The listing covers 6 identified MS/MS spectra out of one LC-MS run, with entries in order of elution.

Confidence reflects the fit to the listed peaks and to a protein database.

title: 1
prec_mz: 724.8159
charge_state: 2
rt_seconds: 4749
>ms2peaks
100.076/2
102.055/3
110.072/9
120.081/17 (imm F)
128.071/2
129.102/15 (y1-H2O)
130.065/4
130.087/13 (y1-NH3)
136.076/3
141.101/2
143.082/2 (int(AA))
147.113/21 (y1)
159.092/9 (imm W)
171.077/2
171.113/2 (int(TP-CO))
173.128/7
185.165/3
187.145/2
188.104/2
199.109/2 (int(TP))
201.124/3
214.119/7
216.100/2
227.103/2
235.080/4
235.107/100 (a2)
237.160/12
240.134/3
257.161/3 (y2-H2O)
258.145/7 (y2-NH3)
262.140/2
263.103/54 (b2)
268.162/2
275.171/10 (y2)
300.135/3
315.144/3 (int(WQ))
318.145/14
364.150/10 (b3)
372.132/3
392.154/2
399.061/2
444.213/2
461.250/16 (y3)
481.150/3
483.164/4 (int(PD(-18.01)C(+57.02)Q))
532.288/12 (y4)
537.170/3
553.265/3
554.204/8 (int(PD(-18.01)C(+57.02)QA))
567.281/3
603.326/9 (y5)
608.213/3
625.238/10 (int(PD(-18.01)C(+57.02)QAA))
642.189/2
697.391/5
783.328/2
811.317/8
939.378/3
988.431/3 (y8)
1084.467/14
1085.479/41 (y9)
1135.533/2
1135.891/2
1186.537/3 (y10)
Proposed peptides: {"DFTPD(-18.01)C(+57.02)QAAWQK": 0.85}
Elemental formula: C64H89N17O20S
Theoretical neutral mass: 1447.6190 Da
Precursor error: -1.2 ppm
Neutral mass: 1447.617 Da

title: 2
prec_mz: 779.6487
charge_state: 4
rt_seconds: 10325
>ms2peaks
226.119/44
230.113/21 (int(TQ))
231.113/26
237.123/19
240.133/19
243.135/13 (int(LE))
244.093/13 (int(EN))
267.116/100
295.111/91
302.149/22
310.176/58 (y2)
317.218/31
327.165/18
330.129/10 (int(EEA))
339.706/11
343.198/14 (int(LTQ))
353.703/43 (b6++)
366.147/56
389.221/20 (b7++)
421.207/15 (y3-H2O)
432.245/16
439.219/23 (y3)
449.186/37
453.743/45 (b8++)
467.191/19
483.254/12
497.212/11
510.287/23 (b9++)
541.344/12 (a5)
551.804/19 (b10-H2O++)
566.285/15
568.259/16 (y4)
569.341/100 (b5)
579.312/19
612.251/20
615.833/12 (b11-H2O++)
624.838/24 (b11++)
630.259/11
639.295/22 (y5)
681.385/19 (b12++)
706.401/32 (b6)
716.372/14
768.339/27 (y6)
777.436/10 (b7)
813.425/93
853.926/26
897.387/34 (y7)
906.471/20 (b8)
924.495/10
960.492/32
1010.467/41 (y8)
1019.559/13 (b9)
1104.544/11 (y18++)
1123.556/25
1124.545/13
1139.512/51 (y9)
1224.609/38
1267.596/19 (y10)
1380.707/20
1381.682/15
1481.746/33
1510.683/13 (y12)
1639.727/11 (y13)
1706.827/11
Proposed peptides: {"RLEVAHAELTQLLENEKELEEAEEYK via the M+2 peak": 0.99}
Elemental formula: C135H217N35O49
Theoretical neutral mass: 3112.5564 Da
Neutral mass: 3114.566 Da (M+2 peak)

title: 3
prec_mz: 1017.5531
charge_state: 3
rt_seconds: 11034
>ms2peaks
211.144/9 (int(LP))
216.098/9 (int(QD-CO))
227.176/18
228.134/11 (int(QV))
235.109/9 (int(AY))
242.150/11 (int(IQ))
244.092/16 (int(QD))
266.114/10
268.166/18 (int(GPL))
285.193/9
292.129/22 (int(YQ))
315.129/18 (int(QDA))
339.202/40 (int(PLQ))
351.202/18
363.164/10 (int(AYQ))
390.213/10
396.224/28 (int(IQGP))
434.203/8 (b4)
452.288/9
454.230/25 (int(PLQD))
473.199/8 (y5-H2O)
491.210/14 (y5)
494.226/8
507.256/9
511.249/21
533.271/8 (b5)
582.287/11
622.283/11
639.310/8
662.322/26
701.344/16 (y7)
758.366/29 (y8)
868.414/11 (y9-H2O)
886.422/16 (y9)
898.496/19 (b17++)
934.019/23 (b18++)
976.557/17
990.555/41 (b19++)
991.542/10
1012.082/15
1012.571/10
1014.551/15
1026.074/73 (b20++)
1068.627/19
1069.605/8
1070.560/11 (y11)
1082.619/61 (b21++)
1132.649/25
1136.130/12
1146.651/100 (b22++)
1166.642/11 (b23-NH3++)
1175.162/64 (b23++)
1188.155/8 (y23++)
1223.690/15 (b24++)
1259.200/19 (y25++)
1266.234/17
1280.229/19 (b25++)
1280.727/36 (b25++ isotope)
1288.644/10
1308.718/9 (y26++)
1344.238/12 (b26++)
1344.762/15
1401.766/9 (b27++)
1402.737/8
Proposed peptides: {"AAYQVAALPRGARVEIEAIAIQGPLQDASA via the M+1 peak": 0.90}
Elemental formula: C134H221N39O42
Theoretical neutral mass: 3048.6356 Da
Neutral mass: 3049.637 Da (M+1 peak)

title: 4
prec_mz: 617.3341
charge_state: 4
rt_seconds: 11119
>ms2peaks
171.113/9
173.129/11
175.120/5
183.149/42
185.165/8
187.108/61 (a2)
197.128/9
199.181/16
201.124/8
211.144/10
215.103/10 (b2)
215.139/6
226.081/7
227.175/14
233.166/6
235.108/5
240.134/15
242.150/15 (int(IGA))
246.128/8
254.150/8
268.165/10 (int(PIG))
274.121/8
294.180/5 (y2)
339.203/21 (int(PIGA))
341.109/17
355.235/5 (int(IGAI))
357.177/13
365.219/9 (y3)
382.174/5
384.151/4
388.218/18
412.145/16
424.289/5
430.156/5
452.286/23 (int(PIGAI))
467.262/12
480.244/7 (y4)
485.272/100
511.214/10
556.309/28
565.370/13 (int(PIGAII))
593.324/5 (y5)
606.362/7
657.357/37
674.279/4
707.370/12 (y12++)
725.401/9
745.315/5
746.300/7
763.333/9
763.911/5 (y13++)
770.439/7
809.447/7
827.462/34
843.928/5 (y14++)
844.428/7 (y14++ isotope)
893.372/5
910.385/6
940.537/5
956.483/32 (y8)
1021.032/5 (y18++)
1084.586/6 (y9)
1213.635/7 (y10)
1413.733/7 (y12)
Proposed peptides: {"DVPIGAIIC(+57.02)ITVEKPEHIDAFK via the M+1 peak": 0.99}
Elemental formula: C112H181N27O33S
Theoretical neutral mass: 2464.3036 Da
Neutral mass: 2465.307 Da (M+1 peak)

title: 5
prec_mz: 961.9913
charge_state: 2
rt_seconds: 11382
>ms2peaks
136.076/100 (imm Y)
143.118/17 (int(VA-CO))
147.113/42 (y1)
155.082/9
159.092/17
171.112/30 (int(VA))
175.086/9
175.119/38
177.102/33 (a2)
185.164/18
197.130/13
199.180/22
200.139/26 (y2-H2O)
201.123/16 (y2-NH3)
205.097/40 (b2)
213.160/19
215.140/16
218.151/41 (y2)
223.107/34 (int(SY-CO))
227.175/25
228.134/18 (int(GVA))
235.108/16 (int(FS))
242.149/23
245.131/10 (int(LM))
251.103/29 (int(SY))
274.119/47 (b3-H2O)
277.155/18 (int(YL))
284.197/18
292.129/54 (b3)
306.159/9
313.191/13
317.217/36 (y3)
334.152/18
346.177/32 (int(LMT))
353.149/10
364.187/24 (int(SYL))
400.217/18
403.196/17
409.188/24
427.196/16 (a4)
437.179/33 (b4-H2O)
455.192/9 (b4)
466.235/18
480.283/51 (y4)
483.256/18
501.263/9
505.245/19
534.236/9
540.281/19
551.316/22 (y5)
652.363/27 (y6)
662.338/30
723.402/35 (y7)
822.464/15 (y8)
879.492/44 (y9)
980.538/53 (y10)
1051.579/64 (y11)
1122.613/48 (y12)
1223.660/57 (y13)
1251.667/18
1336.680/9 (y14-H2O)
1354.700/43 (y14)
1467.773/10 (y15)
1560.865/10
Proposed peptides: {"GFSYLMTAATGVATAYVAK via the M+1 peak": 0.99}
Elemental formula: C88H136N20O26S
Theoretical neutral mass: 1920.9655 Da
Neutral mass: 1921.968 Da (M+1 peak)

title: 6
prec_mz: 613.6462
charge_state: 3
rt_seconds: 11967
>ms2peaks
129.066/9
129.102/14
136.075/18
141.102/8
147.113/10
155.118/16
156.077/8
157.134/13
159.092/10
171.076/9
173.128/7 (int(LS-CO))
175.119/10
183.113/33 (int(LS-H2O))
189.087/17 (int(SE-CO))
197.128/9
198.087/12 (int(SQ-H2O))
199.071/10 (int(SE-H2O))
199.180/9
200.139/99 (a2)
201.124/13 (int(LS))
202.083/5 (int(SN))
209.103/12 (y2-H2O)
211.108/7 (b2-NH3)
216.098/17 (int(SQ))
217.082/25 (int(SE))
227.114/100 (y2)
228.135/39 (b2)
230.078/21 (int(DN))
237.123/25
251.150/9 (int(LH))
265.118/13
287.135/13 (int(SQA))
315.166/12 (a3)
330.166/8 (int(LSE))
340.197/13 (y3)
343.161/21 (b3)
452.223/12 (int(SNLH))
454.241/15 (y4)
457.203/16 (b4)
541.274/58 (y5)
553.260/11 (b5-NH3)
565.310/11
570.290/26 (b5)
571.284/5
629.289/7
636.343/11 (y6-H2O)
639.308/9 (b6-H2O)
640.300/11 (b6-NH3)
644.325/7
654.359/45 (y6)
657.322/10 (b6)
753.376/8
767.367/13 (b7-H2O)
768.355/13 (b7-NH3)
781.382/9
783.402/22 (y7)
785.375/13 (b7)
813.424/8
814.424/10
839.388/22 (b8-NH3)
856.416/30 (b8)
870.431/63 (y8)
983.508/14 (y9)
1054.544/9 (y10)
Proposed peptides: {"NLDNLSQALSELSNLHA": 0.99}
Elemental formula: C77H127N23O29
Theoretical neutral mass: 1837.9170 Da
Precursor error: -0.1 ppm
Neutral mass: 1837.917 Da

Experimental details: Derived from Taeniopygia guttata. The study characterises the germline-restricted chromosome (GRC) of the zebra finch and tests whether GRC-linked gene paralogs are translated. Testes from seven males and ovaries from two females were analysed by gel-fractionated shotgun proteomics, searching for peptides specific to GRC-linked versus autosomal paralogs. The digest was prepared with trypsin. The peptide ions were fragmented by HCD; the mass spectrometer was Q Exactive.